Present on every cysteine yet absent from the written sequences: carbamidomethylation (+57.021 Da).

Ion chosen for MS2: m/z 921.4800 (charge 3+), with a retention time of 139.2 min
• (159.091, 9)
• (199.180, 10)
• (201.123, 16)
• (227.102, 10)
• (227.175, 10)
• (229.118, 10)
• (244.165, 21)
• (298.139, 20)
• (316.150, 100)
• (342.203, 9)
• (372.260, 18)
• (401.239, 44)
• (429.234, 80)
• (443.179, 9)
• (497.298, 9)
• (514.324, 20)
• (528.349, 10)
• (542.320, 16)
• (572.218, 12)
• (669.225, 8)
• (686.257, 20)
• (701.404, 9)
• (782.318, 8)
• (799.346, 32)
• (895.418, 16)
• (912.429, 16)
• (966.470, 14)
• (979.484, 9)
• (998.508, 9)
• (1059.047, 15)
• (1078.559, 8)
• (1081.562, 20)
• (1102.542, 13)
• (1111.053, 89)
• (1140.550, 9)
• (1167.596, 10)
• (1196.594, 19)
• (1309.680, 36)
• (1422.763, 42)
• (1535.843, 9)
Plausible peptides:
1) LSDLIPESEENIILDNFYEGVKPK, 0.99
Modified residues: none; Molecular formula: C125H196N28O42; Mass error: +4.3 ppm; Bonds covered: 12 of 23; From protein: Ribosomal RNA small subunit methyltransferase E (rsmE, O66552); Location: 148-171; Order not shown by the fragments: L1-S2, P6-N11, N16-E19, G20-V21, P23-K24
Peaks accounted for:
• (159.091, 9) <none>
• (199.180, 10) <int(LI-CO)>
• (201.123, 16) <b(2)>
• (227.102, 10) <int(PE)>
• (227.175, 10) <int(LI)>
• (229.118, 10) <int(DL)>
• (244.165, 21) <y(2)>
• (298.139, 20) <b(3)-H2O>
• (316.150, 100) <b(3)>
• (342.203, 9) <int(DLI)>
• (372.260, 18) <y(3)>
• (401.239, 44) <a(4)>
• (429.234, 80) <b(4)>
• (443.179, 9) <int(PESE)>
• (497.298, 9) <none>
• (514.324, 20) <a(5)>
• (528.349, 10) <y(5)>
• (542.320, 16) <b(5)>
• (572.218, 12) <int(PESEE)>
• (669.225, 8) <none>
• (686.257, 20) <int(PESEEN)>
• (701.404, 9) <none>
• (782.318, 8) <none>
• (799.346, 32) <none>
• (895.418, 16) <none>
• (912.429, 16) <none>
• (966.470, 14) <b(9)-H2O>
• (979.484, 9) <none>
• (998.508, 9) <none>
• (1059.047, 15) <none>
• (1078.559, 8) <none>
• (1081.562, 20) <y(9)>
• (1102.542, 13) <y(19)-NH3^2>
• (1111.053, 89) <y(19)^2>
• (1140.550, 9) <none>
• (1167.596, 10) <y(20)^2>
• (1196.594, 19) <y(10)>
• (1309.680, 36) <y(11)>
• (1422.763, 42) <y(12)>
• (1535.843, 9) <y(13)>

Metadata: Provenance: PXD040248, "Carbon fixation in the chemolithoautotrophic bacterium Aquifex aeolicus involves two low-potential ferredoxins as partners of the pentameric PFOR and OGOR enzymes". Sample from Aquifex aeolicus. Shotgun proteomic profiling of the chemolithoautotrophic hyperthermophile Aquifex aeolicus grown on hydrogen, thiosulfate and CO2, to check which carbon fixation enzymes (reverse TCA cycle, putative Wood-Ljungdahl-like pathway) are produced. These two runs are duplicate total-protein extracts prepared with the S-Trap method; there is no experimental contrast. The protein sample was treated with trypsin for digestion. Acquisition details: instrument Q Exactive, fragmentation HCD.